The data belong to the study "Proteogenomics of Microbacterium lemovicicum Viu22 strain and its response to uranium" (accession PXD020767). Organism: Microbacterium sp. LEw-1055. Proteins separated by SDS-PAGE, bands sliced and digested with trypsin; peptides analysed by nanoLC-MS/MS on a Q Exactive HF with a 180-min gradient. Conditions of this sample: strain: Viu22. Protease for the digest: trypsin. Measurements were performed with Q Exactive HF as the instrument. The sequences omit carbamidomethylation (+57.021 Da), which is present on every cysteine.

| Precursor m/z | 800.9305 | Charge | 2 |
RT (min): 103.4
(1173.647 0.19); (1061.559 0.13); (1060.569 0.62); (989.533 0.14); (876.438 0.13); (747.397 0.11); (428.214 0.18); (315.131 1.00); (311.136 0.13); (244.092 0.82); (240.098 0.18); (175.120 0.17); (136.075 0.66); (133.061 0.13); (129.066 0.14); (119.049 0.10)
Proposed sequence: DQALIALETATEAVR (prob. 0.99)
Elemental formula: C68H117N19O25; Precursor mass error: -0.2 ppm; Share of listed intensity explained: 70%; Backbone bonds with an ion: 8 of 14; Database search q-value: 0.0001; Residues whose order the peaks leave open: D1-Q2, T9-V14
Ion assignments: 175.120 [y1] | 747.397 [y7] | 876.438 [y8] | 989.533 [y9] | 1060.569 [y10] | 1173.647 [y11] | 244.092 [b2] | 315.131 [b3] | 428.214 [b4]